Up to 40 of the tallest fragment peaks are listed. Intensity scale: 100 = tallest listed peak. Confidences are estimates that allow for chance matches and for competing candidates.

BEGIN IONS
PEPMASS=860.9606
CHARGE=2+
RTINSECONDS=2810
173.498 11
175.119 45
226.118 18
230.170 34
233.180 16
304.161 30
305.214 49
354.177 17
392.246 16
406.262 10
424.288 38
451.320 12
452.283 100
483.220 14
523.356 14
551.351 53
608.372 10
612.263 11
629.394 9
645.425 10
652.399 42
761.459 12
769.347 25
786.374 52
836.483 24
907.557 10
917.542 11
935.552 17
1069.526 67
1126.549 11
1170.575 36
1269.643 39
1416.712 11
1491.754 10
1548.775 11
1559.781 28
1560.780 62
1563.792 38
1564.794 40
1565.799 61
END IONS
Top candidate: [TMTpro]-FVTPSVPQQEER (confident)
Modifications: a TMTpro tag on the N-terminus
Chemical formula: C70[13C]7H122N18[15N]2O24
Theoretical neutral mass: 1719.9116 Da
Precursor error: -2.9 ppm
Matched intensity: 63%
Cleavages seen: 7 of 11
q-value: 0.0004
Neutral mass: 1719.907 Da
Order not shown by the fragments: P4-S5, P7-E10
Annotation:
m/z 175.119: y(1)+ +R
m/z 304.161: y(2)+ +E
m/z 786.374: y(6)+
m/z 1069.526: y(9)+ +PSV
m/z 1170.575: y(10)+ +T
m/z 1269.643: y(11)+ +V
m/z 452.283: b(1)+ +[TMTpro]-F
m/z 551.351: b(2)+ +V
m/z 652.399: b(3)+ +T
m/z 836.483: b(5)+ +PS
m/z 935.552: b(6)+ +V
m/z 769.347: y(6)-NH3+
m/z 917.542: b(6)-H2O+
m/z 424.288: a(1)+
m/z 523.356: a(2)+
m/z 907.557: a(6)+
m/z 226.118: internal-PQ
m/z 354.177: internal-PQQ
m/z 483.220: internal-PQQE
m/z 612.263: internal-PQQEE
m/z 305.214: intact tag

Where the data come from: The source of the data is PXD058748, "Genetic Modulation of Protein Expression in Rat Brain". Source species: Rattus norvegicus. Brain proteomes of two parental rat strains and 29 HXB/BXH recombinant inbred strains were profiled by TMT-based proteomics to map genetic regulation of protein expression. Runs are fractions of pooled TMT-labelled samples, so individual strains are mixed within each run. The sample: material: whole brain. enzyme=trypsin. Precursors were fragmented using HCD; instrument: Orbitrap Fusion.